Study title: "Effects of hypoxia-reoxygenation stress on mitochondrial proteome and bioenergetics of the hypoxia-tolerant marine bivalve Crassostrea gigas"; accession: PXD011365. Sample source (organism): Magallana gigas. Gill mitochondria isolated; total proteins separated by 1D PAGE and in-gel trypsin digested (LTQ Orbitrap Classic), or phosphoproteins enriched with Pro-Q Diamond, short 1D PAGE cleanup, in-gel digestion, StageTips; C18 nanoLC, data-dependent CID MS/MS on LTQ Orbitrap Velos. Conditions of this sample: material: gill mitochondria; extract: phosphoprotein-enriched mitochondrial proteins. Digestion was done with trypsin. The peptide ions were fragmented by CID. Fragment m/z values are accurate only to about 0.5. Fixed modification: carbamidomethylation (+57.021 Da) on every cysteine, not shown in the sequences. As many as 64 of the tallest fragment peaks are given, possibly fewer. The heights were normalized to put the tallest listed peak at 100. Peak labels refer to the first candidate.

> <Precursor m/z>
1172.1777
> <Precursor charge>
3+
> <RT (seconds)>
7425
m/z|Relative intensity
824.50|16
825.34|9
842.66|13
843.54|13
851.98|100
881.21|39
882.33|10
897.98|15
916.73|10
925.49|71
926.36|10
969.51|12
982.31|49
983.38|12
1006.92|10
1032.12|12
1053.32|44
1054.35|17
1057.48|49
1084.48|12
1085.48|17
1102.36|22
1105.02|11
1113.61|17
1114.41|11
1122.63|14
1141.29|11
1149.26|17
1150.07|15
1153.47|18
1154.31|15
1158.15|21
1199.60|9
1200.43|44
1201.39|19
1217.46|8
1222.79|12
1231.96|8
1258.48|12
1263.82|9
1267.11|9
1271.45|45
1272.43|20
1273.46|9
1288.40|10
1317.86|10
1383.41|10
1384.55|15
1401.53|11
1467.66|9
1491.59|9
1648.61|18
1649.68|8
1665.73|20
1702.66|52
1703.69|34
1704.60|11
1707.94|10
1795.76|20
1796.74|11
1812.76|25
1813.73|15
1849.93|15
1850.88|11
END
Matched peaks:
881.21: y8
982.31: y9 +T
1053.32: y10 +A
1200.43: y11 +F
1271.45: y12 +A
1491.59: y14 +GY
1702.66: y16 +PN
851.98: y16^2+
925.49: y17^2+ +F
1006.92: y18^2+ +Y
1057.48: y19^2+ +T
1263.82: y23^2+
1102.36: b10
1217.46: b11 +N(deam)
1288.40: b12 +A
1401.53: b13 +I
1665.73: b15 +TY
1812.76: b16 +F
1122.63: b20^2+
1158.15: b21^2+ +A
1231.96: b22^2+ +F
1267.11: b23^2+ +A
1317.86: b24^2+ +T
1084.48: b10-18
1384.55: b13-17
1648.61: b15-17
897.98: b16-18^2+
1032.12: b19-18^2+
882.33: y8 isotope
983.38: y9 isotope
1054.35: y10 isotope
1201.39: y11 isotope
1272.43: y12 isotope
1649.68: b15-17 isotope
1703.69: y16 isotope
1813.73: b16 isotope
Best match: QTFSGHESDIN(deam)AITYFPNGYAFATGSDDATCR
Chance of being right: 0.65
Competing matches: Q(deam)TFSGHESDINAITYFPNGYAFATGSDDATCR, 0.20
Precursor neutral mass: 3513.511 Da